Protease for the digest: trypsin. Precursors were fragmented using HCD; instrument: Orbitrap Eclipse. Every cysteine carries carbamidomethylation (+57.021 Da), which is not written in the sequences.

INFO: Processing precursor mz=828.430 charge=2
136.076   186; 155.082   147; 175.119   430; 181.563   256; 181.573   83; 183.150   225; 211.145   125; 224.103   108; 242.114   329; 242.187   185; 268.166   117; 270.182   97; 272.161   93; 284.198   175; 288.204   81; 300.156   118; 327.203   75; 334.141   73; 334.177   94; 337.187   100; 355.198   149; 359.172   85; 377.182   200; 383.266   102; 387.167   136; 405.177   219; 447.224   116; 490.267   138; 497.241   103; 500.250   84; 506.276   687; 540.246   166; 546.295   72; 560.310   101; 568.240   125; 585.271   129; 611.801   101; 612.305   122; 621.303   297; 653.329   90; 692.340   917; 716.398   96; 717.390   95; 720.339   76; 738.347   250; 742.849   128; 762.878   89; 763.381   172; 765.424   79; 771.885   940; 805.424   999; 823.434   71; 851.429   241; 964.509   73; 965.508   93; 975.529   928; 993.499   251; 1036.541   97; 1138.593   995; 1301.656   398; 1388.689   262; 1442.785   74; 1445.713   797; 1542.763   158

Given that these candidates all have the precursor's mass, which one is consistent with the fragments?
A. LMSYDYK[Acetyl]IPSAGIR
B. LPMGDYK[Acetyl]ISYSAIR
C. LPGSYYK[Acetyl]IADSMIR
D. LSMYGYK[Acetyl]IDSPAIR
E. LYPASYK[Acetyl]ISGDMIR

Final answer: C, LPGSYYK[Acetyl]IADSMIR.

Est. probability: 99%
Marked peaks:
immonium Y: 136.076
internal PG: 155.082
y1: 175.119
a2: 183.150
b2: 211.145
internal PGS-H2O: 224.103
internal PGS: 242.114
b3: 268.166
internal K[Acetyl]I: 284.198
y2: 288.204
internal IAD: 300.156
a4: 327.203
internal YK[Acetyl]: 334.177
b4-H2O: 337.187
b4: 355.198
internal PGSY: 405.177
internal YYK[Acetyl]: 497.241
b5-H2O: 500.250
y4: 506.276
internal PGSYY: 568.240
y5: 621.303
y6: 692.340
internal PGSYYK[Acetyl]: 738.347
y13-H2O++: 762.878
y13++: 771.885
y7: 805.424
a7: 823.434
b7: 851.429
b8: 964.509
y8: 975.529
y9: 1138.593
y10: 1301.656
y11: 1388.689
y12: 1445.713
y13: 1542.763